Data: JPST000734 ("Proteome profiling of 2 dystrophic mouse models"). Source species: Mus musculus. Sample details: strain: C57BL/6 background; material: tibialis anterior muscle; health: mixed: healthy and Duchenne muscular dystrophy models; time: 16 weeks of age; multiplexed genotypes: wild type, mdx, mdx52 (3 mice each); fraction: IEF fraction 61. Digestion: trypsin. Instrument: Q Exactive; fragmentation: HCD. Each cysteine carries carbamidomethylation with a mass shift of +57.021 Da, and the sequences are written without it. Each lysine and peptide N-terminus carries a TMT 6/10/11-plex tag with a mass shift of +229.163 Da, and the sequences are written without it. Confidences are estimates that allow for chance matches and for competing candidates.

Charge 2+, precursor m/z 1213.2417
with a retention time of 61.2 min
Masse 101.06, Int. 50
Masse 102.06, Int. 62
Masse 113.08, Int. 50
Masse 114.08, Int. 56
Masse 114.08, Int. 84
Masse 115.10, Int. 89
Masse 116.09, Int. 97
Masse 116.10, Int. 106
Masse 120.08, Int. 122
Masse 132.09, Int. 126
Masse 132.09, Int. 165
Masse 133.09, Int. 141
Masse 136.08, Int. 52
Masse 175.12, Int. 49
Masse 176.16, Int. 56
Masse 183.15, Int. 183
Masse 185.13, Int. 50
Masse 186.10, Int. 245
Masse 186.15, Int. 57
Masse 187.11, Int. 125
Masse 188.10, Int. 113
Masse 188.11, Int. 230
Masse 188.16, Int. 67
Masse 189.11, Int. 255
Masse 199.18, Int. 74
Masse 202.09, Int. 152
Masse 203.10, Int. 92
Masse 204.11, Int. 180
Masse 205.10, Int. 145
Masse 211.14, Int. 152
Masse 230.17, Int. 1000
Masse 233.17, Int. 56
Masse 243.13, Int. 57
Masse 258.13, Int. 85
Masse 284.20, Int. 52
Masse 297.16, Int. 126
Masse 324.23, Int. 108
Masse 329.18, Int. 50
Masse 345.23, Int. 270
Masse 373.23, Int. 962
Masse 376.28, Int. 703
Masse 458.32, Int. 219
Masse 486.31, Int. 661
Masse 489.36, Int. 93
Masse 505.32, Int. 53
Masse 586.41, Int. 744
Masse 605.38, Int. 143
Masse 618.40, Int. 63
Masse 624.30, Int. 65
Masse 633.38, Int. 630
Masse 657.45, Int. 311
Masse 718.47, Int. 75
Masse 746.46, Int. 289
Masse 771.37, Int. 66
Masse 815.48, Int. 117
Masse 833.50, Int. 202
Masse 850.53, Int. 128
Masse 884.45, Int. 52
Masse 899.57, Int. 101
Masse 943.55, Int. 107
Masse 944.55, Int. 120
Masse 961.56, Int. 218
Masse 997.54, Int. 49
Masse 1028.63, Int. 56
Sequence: E[+14.0157]IFLSQPILLELEAPLK 0.90
PTMs: methylation on E1 | Calculated mass: 2424.4649 Da | Mass error: +1.6 ppm | Matched intensity: 67% | Cleavages seen: 12 of 16 | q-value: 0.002
Matched peaks:
Masse 101.06, Int. 50 <unassigned>
Masse 102.06, Int. 62 <unassigned>
Masse 113.08, Int. 50 <unassigned>
Masse 114.08, Int. 56 <unassigned>
Masse 114.08, Int. 84 <unassigned>
Masse 115.10, Int. 89 <unassigned>
Masse 116.09, Int. 97 <unassigned>
Masse 116.10, Int. 106 <unassigned>
Masse 120.08, Int. 122 <F immonium>
Masse 132.09, Int. 126 <unassigned>
Masse 132.09, Int. 165 <unassigned>
Masse 133.09, Int. 141 <unassigned>
Masse 136.08, Int. 52 <unassigned>
Masse 175.12, Int. 49 <unassigned>
Masse 176.16, Int. 56 <unassigned>
Masse 183.15, Int. 183 <internal-PI-CO>
Masse 185.13, Int. 50 <unassigned>
Masse 186.10, Int. 245 <unassigned>
Masse 186.15, Int. 57 <unassigned>
Masse 187.11, Int. 125 <unassigned>
Masse 188.10, Int. 113 <unassigned>
Masse 188.11, Int. 230 <unassigned>
Masse 188.16, Int. 67 <unassigned>
Masse 189.11, Int. 255 <unassigned>
Masse 199.18, Int. 74 <unassigned>
Masse 202.09, Int. 152 <unassigned>
Masse 203.10, Int. 92 <unassigned>
Masse 204.11, Int. 180 <unassigned>
Masse 205.10, Int. 145 <unassigned>
Masse 211.14, Int. 152 <internal-PI>
Masse 230.17, Int. 1000 <tag ion>
Masse 233.17, Int. 56 <unassigned>
Masse 243.13, Int. 57 <internal-LE>
Masse 258.13, Int. 85 <unassigned>
Masse 284.20, Int. 52 <unassigned>
Masse 297.16, Int. 126 <unassigned>
Masse 324.23, Int. 108 <internal-PIL>
Masse 329.18, Int. 50 <internal-LSQ>
Masse 345.23, Int. 270 <a1>
Masse 373.23, Int. 962 <b1>
Masse 376.28, Int. 703 <y1>
Masse 458.32, Int. 219 <a2>
Masse 486.31, Int. 661 <b2>
Masse 489.36, Int. 93 <y2>
Masse 505.32, Int. 53 <unassigned>
Masse 586.41, Int. 744 <y3>
Masse 605.38, Int. 143 <a3>
Masse 618.40, Int. 63 <unassigned>
Masse 624.30, Int. 65 <unassigned>
Masse 633.38, Int. 630 <b3>
Masse 657.45, Int. 311 <y4>
Masse 718.47, Int. 75 <a4>
Masse 746.46, Int. 289 <b4>
Masse 771.37, Int. 66 <unassigned>
Masse 815.48, Int. 117 <b5-H2O>
Masse 833.50, Int. 202 <b5>
Masse 850.53, Int. 128 <unassigned>
Masse 884.45, Int. 52 <unassigned>
Masse 899.57, Int. 101 <y6>
Masse 943.55, Int. 107 <b6-H2O>
Masse 944.55, Int. 120 <b6-H2O M+1>
Masse 961.56, Int. 218 <b6>
Masse 997.54, Int. 49 <unassigned>
Masse 1028.63, Int. 56 <y7>